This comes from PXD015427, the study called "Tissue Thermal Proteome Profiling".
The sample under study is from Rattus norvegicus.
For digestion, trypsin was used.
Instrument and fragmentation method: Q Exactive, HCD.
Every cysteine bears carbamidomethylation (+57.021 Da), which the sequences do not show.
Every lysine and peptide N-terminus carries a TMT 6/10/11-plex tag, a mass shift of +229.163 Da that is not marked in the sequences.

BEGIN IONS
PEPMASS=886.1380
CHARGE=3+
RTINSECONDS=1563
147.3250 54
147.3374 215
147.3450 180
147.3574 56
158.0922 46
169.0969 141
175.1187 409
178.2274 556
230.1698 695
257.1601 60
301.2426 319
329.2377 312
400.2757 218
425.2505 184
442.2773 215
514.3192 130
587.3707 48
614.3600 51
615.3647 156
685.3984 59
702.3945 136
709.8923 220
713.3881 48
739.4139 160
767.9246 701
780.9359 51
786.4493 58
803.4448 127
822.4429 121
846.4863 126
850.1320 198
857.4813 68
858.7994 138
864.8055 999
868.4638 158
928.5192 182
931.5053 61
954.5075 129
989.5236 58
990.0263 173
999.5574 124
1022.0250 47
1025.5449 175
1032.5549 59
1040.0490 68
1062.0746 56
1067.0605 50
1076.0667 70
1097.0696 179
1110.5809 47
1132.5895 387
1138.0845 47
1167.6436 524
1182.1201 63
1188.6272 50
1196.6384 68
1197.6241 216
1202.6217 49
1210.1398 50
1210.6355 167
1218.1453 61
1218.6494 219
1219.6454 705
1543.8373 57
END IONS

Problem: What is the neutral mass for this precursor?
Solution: 2655.392 Da. Working: subtract the proton mass 1.00728 from the m/z, then multiply by 3.

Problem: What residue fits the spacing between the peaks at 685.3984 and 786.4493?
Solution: Delta = 101.0509; match: threonine (T) (residue mass 101.0477).

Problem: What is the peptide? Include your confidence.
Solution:
- VANTSTQTM[Oxidation]GPRPAAAATAATPAVR: 0.99

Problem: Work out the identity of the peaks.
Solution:
158.0922: y1-NH3
175.1187: y1
230.1698: tag ion
257.1601: y2-NH3
301.2426: a1
329.2377: b1
400.2757: b2
425.2505: y4-NH3
442.2773: y4
514.3192: b3
587.3707: a4
614.3600: y6
615.3647: b4
685.3984: y7
702.3945: b5
739.4139: y16²⁺
786.4493: y8
803.4448: b6
857.4813: y9
864.8055: parent-CH4SO³⁺
928.5192: y10
931.5053: b7
999.5574: y11
1022.0250: b19²⁺
1032.5549: b8
1167.6436: y13

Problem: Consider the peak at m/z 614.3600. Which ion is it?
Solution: m/z 614.3600 is identified as y6, representing the last 6 residues (ATPAVR), charge 1+.

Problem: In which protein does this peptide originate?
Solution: Polyadenylate-binding protein 1 (Pabpc1, Q9EPH8), residues 482 to 506.

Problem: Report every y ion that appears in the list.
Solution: y1, y4, y6, y7, y8, y9, y10, y11, y13 and y16.

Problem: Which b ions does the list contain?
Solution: b1, b2, b3, b4, b5, b6, b7, b8 and b19.